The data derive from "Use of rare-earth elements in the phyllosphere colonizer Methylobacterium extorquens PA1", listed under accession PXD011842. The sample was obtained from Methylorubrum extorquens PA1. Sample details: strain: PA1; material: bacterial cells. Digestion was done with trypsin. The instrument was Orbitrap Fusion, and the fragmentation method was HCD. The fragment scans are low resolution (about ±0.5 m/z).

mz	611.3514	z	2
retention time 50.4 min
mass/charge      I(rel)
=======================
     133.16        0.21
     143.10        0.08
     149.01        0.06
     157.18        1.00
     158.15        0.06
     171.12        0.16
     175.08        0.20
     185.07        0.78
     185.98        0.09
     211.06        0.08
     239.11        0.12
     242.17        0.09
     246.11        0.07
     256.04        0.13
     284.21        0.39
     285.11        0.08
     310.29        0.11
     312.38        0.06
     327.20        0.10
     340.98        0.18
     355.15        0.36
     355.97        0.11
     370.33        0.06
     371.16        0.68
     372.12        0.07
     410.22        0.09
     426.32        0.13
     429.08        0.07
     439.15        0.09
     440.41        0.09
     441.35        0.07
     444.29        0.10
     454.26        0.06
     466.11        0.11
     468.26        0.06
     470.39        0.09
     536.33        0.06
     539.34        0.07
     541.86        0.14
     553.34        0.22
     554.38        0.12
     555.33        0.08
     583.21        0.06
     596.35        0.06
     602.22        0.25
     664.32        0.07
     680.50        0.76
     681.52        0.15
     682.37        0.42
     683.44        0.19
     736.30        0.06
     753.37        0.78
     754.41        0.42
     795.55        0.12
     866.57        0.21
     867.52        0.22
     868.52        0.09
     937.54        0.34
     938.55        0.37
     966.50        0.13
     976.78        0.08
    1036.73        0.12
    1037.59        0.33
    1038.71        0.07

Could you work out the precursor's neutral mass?
Evaluating 2 × (m/z − 1.00728) gives 1220.688 Da.

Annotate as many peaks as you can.
y1 +R at 175.08 | y3 +PV at 371.16 | y4 +V at 470.39 | y5 +L at 583.21 | y6 +P at 680.50 | y6 2+ at 340.98 | y7 +D at 795.55 | y9 +GN at 966.50 | y10 +A at 1037.59 | b2 +LA at 185.07 | b3 +A at 256.04 | b3-NH3 at 239.11 | b5-NH3 at 410.22 | a2 at 157.18 | precursor-H2O 2+ at 602.22 | y3 M+1 at 372.12 | y6 M+1 at 681.52 | y10 M+1 at 1038.71

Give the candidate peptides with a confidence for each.
- LAAGNDPLVPVR | 99%

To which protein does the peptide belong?
DUF4159 domain-containing protein (KEC54_08460, A0AAX3WLJ7), residues 410 to 421.

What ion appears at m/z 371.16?
The signal at m/z 371.16 is annotated y3: the last 3 residues (PVR), charge 1+.

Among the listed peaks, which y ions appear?
y1, y3, y4, y5, y6, y7, y9 and y10.

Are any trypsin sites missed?
There are none.